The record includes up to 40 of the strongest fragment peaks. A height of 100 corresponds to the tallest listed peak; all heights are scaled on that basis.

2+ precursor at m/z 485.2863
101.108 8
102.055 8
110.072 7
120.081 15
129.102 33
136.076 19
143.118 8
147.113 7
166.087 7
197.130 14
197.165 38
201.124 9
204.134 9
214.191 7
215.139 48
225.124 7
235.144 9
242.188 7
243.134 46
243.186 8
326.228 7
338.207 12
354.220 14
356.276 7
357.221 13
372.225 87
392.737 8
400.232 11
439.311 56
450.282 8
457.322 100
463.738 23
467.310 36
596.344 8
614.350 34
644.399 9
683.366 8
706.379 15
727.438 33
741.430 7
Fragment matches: 147.113 = y1 +K, 204.134 = y2 +G, 372.225 = y4 +PA, 614.350 = y6 +EI, 727.438 = y7 +L, 243.134 = b2 +EL, 129.102 = y1-H2O, 596.344 = y6-H2O, 225.124 = b2-H2O, 338.207 = b3-H2O, 102.055 = a1, 215.139 = a2, 101.108 = imm K
Matches:
  ELLEIPAGK [secure]
Molecular formula: C44H76N10O14 | Precursor mass error: +3.9 ppm | Share of listed intensity explained: 42% | Cleavages seen: 5 of 8 | Residues the ladder does not order: E1-L2, E4-I5, P6-A7

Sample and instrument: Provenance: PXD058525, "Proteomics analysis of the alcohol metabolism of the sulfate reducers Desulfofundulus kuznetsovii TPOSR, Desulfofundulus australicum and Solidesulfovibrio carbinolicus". Experimental condition: organism: Desulfofundulus kuznetsovii; strain: TPOSR; material: cells; genotype: wild type; treatment: electron donor: butanol; dose: 5 mM; medium: sulfate basal medium with cobalt and vitamin B12; time: mid-exponential phase; setting: 55 °C. Proteolysis: trypsin. Fragmentation: HCD; instrument: Orbitrap Exploris 480.